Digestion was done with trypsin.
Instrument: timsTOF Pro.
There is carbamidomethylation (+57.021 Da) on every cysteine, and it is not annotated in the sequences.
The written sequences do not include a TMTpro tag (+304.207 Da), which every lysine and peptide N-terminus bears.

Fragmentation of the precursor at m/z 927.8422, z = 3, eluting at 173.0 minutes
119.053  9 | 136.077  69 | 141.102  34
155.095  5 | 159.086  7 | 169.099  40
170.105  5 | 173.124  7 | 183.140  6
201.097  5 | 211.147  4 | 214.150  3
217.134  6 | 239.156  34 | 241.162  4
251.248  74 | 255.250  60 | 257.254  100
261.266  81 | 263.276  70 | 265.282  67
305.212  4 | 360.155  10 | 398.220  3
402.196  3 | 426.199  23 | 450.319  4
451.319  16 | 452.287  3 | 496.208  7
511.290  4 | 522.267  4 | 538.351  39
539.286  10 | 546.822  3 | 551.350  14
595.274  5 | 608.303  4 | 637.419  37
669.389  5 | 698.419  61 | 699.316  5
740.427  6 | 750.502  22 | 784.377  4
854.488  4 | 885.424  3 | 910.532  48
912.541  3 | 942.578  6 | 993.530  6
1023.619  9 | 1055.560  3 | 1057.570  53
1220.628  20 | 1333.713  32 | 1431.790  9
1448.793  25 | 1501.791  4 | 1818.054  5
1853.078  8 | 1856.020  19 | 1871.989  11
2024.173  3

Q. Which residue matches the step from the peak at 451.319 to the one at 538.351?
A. Gap of 87.032 observed, consistent with residue mass 87.032 for serine (S).

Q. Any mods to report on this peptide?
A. Negative.

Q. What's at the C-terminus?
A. K = lysine.

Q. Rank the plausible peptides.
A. FVFPFDYLPAEQLCIVSK - very high, 99%

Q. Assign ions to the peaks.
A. 451.319 is y1 +K | 538.351 is y2 +S | 637.419 is y3 +V | 750.502 is y4 +I | 910.532 is y5 +C | 1023.619 is y6 +L | 452.287 is b1 +F | 551.350 is b2 +V | 698.419 is b3 +F | 1057.570 is b6 +PFD | 1220.628 is b7 +Y | 1333.713 is b8 +L | 1501.791 is b10 +PA | 1871.989 is b13 +EQL | 1431.790 is y10-17 | 360.155 is int. PFD | 426.199 is int. PAEQ | 699.316 is int. PAEQLC | 136.077 is immonium Y | 305.212 is tag ion

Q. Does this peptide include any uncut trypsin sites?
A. Zero.

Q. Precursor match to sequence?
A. The error is -2.2 ppm, given a calculated m/z of 927.8442.

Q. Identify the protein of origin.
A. Myoferlin (Myof, A0A9J7JD84), residues 1867 to 1884; number of other genes with the same peptide: 1.

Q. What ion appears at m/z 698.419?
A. It is b3 at m/z 698.419: the first 3 residues (FVF), charge 1+.